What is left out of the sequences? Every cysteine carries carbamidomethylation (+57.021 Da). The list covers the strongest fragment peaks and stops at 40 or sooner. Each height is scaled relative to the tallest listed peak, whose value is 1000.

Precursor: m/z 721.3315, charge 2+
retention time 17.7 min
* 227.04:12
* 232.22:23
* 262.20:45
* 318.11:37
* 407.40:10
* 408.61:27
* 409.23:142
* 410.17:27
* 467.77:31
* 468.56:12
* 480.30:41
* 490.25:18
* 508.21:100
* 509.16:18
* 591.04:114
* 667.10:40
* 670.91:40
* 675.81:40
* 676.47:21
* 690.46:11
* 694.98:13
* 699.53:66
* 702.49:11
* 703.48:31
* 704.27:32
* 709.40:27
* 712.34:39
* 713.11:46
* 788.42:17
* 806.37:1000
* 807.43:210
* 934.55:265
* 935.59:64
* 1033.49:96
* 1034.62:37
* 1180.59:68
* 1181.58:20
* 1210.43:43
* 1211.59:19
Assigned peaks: y2 +GR at 232.22; y6 at 709.40; y7 +P at 806.37; y8 +K at 934.55; y8^2 at 467.77; y9 +V at 1033.49; y10 +F at 1180.59; y10^2 at 591.04; y11^2 +C at 670.91; b2 +TC at 262.20; b3 +F at 409.23; b4 +V at 508.21; b10 at 1210.43; b4-18 at 490.25; a4 at 480.30; parent-18^2 at 712.34; b3 13C at 410.17; b4 13C at 509.16; y7 13C at 807.43; y8 13C at 935.59; y9 13C at 1034.62; y10 13C at 1181.58; b10 13C at 1211.59
Assignment: TCFVKPSCTEGR 99%
Mods: only the fixed ones; Theoretical neutral mass: 1440.6490 Da; Precursor neutral mass: 1440.648 Da; Order not shown by the fragments: S7-E10, G11-R12

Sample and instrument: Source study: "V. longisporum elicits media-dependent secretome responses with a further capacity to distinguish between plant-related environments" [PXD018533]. Biological source: Verticillium longisporum. Sample details: strain: Vl43; material: culture supernatant (exoproteome); medium: simulated xylem medium; time: 4 days in test medium after 4 days pre-culture. Digestion of the proteins employed trypsin. Precursors were fragmented using CID; instrument: LTQ Orbitrap Velos. MS2 resolution: low (0.5 m/z tolerance).